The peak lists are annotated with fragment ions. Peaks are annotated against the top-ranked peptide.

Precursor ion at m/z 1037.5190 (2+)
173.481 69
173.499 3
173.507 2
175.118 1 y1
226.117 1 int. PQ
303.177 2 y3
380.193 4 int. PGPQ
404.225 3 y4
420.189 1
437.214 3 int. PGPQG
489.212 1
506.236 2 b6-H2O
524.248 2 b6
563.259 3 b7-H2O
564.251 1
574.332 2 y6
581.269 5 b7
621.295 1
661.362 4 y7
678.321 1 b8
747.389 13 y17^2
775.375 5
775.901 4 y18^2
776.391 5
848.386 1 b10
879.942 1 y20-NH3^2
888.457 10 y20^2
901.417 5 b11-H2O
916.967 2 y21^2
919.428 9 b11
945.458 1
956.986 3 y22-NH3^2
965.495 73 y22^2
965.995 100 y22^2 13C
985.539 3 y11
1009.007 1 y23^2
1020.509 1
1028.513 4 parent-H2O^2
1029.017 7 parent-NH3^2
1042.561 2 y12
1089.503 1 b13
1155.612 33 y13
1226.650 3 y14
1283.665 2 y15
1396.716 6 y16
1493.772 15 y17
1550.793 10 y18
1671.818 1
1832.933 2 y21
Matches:
- GSPGPQGPP[Oxidation]GAP[Oxidation]GPGGISGITGAR, 75%
Precursor neutral mass: 2073.023 Da

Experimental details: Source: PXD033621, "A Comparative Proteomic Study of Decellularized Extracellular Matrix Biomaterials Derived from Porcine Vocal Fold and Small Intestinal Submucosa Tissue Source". Sample organism: Sus scrofa. Digestion enzyme: trypsin. The data come from Orbitrap Fusion.